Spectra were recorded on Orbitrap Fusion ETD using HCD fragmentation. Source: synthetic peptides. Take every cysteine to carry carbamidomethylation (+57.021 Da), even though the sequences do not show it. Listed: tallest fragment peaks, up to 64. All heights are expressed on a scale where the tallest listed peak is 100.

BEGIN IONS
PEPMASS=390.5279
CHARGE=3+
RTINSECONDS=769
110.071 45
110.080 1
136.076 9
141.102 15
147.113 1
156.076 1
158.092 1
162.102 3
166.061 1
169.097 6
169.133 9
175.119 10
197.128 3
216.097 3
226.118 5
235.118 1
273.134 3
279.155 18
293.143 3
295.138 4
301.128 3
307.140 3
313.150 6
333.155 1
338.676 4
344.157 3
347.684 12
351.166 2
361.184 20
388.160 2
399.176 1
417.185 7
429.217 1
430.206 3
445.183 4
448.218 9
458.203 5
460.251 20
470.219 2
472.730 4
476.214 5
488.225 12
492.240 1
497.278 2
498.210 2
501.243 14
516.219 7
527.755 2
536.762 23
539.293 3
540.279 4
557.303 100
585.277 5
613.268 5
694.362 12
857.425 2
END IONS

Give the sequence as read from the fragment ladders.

Precursor: m/z 390.5279; charge: 3+; neutral mass: 1168.562 Da.

The y series goes from the C-terminus, and its starting value is water plus a proton (19.018):
y1 175.119: +156.101 = R
y 361.184: +186.065 = perhaps W, or A + D, or E + G (order unknown)
y 460.251: +99.067 = V
y 557.303: +97.052 = P
y 694.362: +137.059 = H
y 857.425: +163.063 = Y
From the last y ion to the intact peptide (MH+): 312.14 = a gap, left open

b series from the N-terminal end, starting value H+ (1.007):
b2 169.097: +168.090 = perhaps A + P (order unknown)
b3 226.118: +57.021 = G
b4 313.150: +87.032 = S
b5 476.214: +163.064 = Y
b6 613.268: +137.054 = H

From these steps alone: <168.090>GSYHPV<186.065>R.

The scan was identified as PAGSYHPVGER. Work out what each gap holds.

PA accounts for the 168.090 gap (calc. 168.090).
GE accounts for the 186.065 gap (calc. 186.064).
Total: 1168.563 Da calculated, 1168.562 Da from the precursor.

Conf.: 99%
Fragment ions: 175.119 = y1; 361.184 = y3; 460.251 = y4; 557.303 = y5; 279.155 = y5++; 694.362 = y6; 347.684 = y6++; 857.425 = y7; 429.217 = y7++; 472.730 = y8++; 501.243 = y9++; 536.762 = y10++; 169.097 = b2; 226.118 = b3; 313.150 = b4; 476.214 = b5; 613.268 = b6; 307.140 = b6++; 158.092 = y1-NH3; 344.157 = y3-NH3; 539.293 = y5-H2O; 540.279 = y5-NH3; 338.676 = y6-H2O++; 492.240 = y9-H2O++; 527.755 = y10-H2O++; 295.138 = b4-H2O; 458.203 = b5-H2O; 141.102 = a2; 448.218 = a5; 585.277 = a6; 169.133 = int. PV-CO; 197.128 = int. PV; 216.097 = int. AGS; 235.118 = int. HP; 273.134 = int. YH-CO; 301.128 = int. YH; 388.160 = int. SYH; 445.183 = int. GSYH; 110.071 = immonium H; 136.076 = immonium Y